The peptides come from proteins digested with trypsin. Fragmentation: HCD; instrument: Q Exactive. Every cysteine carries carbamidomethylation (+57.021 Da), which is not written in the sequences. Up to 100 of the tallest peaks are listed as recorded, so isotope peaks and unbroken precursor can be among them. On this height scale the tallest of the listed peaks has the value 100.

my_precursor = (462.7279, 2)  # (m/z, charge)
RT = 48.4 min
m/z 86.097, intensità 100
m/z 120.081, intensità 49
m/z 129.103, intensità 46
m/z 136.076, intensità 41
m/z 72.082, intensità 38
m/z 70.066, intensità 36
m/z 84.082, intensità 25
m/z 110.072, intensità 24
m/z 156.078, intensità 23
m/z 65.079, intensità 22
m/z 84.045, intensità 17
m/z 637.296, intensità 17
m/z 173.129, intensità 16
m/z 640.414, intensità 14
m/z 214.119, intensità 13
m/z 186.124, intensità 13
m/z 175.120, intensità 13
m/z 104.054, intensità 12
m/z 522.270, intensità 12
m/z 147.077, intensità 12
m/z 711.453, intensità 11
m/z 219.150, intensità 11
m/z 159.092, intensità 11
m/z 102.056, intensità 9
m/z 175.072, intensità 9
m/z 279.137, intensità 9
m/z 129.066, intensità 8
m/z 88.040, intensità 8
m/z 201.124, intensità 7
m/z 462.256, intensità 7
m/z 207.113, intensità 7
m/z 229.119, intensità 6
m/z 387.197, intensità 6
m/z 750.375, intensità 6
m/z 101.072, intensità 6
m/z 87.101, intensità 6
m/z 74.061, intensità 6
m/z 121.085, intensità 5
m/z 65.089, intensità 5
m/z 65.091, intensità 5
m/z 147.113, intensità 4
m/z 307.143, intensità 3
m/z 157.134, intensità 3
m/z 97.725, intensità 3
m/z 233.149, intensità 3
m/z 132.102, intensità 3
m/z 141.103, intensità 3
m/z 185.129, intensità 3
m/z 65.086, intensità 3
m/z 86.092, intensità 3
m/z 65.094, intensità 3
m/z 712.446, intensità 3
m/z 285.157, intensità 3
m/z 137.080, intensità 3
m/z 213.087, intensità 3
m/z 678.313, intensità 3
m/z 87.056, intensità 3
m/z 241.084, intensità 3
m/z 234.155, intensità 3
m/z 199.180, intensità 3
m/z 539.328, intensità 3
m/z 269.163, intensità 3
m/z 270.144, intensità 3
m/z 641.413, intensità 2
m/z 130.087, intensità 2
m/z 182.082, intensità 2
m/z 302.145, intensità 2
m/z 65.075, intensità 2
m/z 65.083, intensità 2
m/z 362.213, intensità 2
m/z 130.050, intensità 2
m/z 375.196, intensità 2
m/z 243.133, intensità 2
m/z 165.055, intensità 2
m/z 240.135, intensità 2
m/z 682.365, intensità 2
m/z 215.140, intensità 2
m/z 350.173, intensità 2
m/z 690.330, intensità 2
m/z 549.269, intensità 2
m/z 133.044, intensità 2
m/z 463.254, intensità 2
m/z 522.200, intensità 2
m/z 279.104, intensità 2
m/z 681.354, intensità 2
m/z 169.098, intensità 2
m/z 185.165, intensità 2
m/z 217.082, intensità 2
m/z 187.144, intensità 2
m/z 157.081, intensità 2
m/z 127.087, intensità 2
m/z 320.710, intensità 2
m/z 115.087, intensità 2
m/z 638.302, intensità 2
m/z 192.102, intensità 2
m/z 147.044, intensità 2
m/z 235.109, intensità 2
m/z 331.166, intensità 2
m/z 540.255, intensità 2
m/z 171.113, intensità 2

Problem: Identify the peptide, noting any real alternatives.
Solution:
  SSLDFAER - strong, 95%

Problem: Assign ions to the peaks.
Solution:
* 86.097 = imm L/I
* 120.081 = imm F
* 84.045 = imm E-H2O
* 637.296 = y5
* 175.120 = y1
* 522.270 = y4
* 147.077 = a2
* 102.056 = imm E
* 175.072 = b2
* 88.040 = imm D
* 750.375 = y6
* 87.101 = imm L/I isotope
* 121.085 = imm F isotope
* 270.144 = b3-H2O
* 375.196 = y3
* 638.302 = y5 isotope

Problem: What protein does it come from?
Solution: Uncharacterized protein (NEMVEDRAFT_v1g207086, A7S5F1), residues 291 to 298.